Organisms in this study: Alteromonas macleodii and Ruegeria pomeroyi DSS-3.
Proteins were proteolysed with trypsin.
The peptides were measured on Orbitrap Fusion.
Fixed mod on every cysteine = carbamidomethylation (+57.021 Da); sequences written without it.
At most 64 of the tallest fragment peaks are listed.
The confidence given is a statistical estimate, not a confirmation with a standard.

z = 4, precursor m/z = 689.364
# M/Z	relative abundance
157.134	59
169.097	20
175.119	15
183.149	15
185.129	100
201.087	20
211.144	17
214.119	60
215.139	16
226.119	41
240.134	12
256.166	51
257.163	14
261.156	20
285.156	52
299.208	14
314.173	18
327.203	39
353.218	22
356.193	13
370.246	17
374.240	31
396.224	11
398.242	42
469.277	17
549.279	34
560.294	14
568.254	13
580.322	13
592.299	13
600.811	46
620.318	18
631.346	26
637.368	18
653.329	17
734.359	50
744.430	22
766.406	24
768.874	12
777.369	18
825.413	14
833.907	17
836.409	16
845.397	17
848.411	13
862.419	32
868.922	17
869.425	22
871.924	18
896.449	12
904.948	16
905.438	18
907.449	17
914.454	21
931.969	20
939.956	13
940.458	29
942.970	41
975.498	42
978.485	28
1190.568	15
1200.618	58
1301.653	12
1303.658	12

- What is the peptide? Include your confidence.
  1) AAAALASVSDGILAELTPQLQNASWTR (firm, 99%)

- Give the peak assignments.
  175.119 -> y1, 214.119 -> b3, 256.166 -> int AAL, 257.163 -> a4, 285.156 -> b4, 314.173 -> int LAE, 327.203 -> int AAAL, 356.193 -> int LQN, 370.246 -> a5, 398.242 -> b5, 469.277 -> b6, 549.279 -> y4, 592.299 -> y10-NH3²⁺, 600.811 -> y10²⁺, 620.318 -> y5, 637.368 -> b8-H2O, 734.359 -> y6, 845.397 -> y7-NH3, 862.419 -> y7, 896.449 -> b11-H2O, 914.454 -> b11, 975.498 -> y8, 1200.618 -> y10, 1301.653 -> y11

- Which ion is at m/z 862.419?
  The ion y7 accounts for m/z 862.419: the last 7 residues (QNASWTR), charge 1+.

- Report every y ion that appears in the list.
  y1, y4, y5, y6, y7, y8, y10 and y11.

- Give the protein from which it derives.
  Glutamate--tRNA ligase 2 (gltX2, Q5LRH2, Ruegeria pomeroyi), residues 381 to 407.

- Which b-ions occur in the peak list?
  b3, b4, b5, b6 and b11.